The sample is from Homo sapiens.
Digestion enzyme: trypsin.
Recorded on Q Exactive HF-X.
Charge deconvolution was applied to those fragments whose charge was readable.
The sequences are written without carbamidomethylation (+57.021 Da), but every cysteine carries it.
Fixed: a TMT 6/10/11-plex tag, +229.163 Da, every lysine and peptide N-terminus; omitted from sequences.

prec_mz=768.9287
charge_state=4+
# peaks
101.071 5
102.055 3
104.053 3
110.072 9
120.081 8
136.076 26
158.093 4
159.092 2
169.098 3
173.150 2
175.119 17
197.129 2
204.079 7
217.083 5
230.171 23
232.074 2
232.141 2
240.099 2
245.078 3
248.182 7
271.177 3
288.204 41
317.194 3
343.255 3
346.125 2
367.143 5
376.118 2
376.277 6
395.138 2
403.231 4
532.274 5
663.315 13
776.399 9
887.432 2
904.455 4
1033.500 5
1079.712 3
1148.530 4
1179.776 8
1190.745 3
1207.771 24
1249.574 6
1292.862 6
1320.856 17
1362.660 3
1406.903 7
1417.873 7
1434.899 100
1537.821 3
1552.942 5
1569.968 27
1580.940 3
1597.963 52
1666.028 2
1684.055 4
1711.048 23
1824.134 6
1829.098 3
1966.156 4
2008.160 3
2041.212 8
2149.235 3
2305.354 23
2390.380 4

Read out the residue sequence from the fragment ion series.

The precursor at m/z 768.9287 with charge 4+ has a neutral mass of 3071.686 Da.

Series: y; read from: C-terminus; start: water plus a proton (19.018):
y1 175.119: +156.101 = R
y2 288.204: +113.085 = L/I
y3 403.231: +115.027 = D
y4 532.274: +129.043 = E
y5 663.315: +131.041 = M
y6 776.399: +113.084 = L/I
y7 904.455: +128.056 = Q
y8 1033.500: +129.045 = E
y9 1148.530: +115.030 = D
y10 1249.574: +101.044 = T
y11 1362.660: +113.086 = L/I
Remainder from the last y ion to MH+: 1710.03 = a gap of unknown composition

We read the b series from the N-terminus, starting from a proton (1.007):
b? 1079.712: +1078.705 = a gap of unknown composition
b? 1207.771: +128.059 = Q
b? 1320.856: +113.085 = L/I
b? 1434.899: +114.043 = N
b? 1597.963: +163.064 = Y
b? 1711.048: +113.085 = L/I
b? 1824.134: +113.086 = L/I

Sequence with mass gaps: <gap 1078.705>QLNYLLTDEQLMEDLR. Leu and Ile weigh the same, so both are written L.

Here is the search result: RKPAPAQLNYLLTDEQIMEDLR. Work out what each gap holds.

(tmt)-RK(tmt)PAPA accounts for the 1078.705 gap (calc. 1078.702).
Total: 3071.684 Da calculated, 3071.686 Da from the precursor.

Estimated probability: 99%
Peak labels: 101.071 is immonium Q; 102.055 is immonium E; 104.053 is immonium M; 136.076 is immonium Y; 158.093 is y1-NH3; 169.098 is internal PA; 175.119 is y1; 217.083 is internal TD; 230.171 is whole tag; 245.078 is internal DE; 271.177 is y2-NH3; 288.204 is y2; 346.125 is internal TDE; 376.118 is internal MED; 403.231 is y3; 532.274 is y4; 663.315 is y5; 776.399 is y6; 887.432 is y7-NH3; 904.455 is y7; 1033.500 is y8; 1079.712 is b6; 1148.530 is y9; 1179.776 is a7; 1190.745 is b7-NH3; 1207.771 is b7; 1249.574 is y10; 1292.862 is a8; 1320.856 is b8; 1362.660 is y11; 1406.903 is a9; 1417.873 is b9-NH3; 1434.899 is b9; 1569.968 is a10; 1580.940 is b10-NH3; 1597.963 is b10; 1711.048 is b11; 1824.134 is b12